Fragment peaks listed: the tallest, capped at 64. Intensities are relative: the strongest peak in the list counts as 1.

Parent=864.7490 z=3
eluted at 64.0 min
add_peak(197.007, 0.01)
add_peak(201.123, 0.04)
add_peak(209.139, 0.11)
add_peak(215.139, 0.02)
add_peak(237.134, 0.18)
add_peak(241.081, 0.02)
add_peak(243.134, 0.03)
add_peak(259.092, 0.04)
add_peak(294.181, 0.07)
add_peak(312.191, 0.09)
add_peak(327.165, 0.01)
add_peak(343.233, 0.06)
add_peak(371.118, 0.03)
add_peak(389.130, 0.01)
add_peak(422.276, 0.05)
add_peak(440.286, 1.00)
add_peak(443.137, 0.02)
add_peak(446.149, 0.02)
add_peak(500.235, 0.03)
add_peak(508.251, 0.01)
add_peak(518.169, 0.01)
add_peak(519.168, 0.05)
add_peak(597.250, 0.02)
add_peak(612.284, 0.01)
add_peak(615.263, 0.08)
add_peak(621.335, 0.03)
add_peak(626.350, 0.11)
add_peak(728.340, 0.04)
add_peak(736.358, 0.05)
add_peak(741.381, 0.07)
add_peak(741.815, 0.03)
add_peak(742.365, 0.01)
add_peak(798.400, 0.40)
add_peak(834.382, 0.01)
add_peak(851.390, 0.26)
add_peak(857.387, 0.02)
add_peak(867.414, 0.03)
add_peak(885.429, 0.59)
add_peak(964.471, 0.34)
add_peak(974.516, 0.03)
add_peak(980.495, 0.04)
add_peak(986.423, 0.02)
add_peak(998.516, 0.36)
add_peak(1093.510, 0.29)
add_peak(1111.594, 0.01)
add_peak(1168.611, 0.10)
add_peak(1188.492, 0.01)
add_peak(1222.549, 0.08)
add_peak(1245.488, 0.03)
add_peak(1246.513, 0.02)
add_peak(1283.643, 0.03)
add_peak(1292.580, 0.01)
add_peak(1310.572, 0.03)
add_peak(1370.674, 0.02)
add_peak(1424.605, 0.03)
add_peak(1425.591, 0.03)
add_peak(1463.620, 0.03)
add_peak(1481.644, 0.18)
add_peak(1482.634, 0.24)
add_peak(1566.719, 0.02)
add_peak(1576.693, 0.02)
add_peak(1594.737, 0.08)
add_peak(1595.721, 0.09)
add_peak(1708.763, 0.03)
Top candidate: HVPSSLDDIEESDGLLSGDGEPPVK (prob. 99%)
PTMs: none
Theoretical neutral mass: 2591.2239 Da
Precursor mass error: +0.5 ppm
Matched intensity: 84%
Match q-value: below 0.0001
Source protein: Amine oxidase domain-containing protein (SMACR_03182, A0A8S9A187)
Position in protein: 61-85
Organism: Sordaria macrospora
Marked peaks:
  201.123 int(SL)
  209.139 a(2)+
  215.139 int(IE-CO)
  237.134 b(2)+
  241.081 int(EE-H2O)
  243.134 int(IE)
  259.092 int(EE)
  294.181 int(PPV)
  343.233 y(3)+
  389.130 int(ESDG)
  422.276 y(4)-H2O+
  440.286 y(4)+
  500.235 int(PSSLD)
  508.251 b(5)+
  615.263 int(PSSLDD)
  621.335 b(6)+
  626.350 y(6)+
  736.358 b(7)+
  741.381 y(7)+
  798.400 y(8)+
  851.390 b(8)+
  867.414 y(9)-H2O+
  885.429 y(9)+
  964.471 b(9)+
  980.495 y(10)-H2O+
  998.516 y(10)+
  1093.510 b(10)+
  1111.594 y(11)+
  1168.611 y(12)+
  1222.549 b(11)+
  1283.643 y(13)+
  1370.674 y(14)+
  1424.605 b(13)+
  1463.620 b(14)-H2O+
  1481.644 b(14)+
  1566.719 a(15)+
  1576.693 b(15)-H2O+
  1594.737 b(15)+

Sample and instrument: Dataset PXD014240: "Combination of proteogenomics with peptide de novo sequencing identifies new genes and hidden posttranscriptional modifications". The sample comes from Sordaria macrospora. The sample: strain: R19027 (wild type); genotype: wild type; genome: PRJNA391581; material: mycelium; time: 7 days; medium: BMM liquid medium; method: trypsin digestion, pH 8. Protease for the digest: trypsin.